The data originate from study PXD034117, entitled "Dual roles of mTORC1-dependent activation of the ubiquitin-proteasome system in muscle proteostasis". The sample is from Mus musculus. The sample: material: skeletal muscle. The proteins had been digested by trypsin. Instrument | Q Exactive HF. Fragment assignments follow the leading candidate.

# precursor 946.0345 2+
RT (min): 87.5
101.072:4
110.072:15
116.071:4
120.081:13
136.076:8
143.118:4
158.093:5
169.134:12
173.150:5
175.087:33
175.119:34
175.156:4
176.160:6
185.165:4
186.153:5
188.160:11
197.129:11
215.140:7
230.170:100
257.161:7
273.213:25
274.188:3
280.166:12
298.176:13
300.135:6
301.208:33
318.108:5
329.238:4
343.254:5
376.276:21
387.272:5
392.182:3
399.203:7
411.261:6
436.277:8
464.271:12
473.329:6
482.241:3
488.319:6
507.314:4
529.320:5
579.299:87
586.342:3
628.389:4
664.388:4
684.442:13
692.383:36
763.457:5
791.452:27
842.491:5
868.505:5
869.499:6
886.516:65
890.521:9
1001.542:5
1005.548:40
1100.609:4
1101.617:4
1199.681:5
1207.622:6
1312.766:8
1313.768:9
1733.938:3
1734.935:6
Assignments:
175.119	y(1)
274.188	y(2)
387.272	y(3)
488.319	y(4)
684.442	y(6)
886.516	y(7)
1001.542	y(8)
1100.609	y(9)
1199.681	y(10)
1312.766	y(11)
301.208	b(1)
464.271	b(2)
579.299	b(3)
692.383	b(4)
791.452	b(5)
890.521	b(6)
1005.548	b(7)
1207.622	b(8)
158.093	y(1)-NH3
257.161	y(2)-NH3
868.505	y(7)-H2O
273.213	a(1)
436.277	a(2)
664.388	a(4)
763.457	a(5)
169.134	internal PV-CO
197.129	internal PV
215.140	internal TL
280.166	internal PVT-H2O
298.176	internal PVT
300.135	internal W[Oxidation]P
318.108	internal DW[Oxidation]
392.182	internal YDL
399.203	internal W[Oxidation]PV
411.261	internal PVTL
136.076	immonium Y
230.170	intact tag
1101.617	y(9) isotope
1313.768	y(11) isotope
Likeliest peptide: [TMT6plex]-AYDLVVDW[Oxidation]PVTLVR
Estimated probability: 90%
Molecular formula: C86[13C]4H140N19[15N]O24
Monoisotopic mass: 1890.0454 Da
Precursor mass error: +4.8 ppm
Source protein: NADH dehydrogenase [ubiquinone] 1 beta subcomplex subunit 10 (Ndufb10, Q9DCS9)
Residues: 36-49
Species: Mus musculus
Precursor neutral mass: 1890.054 Da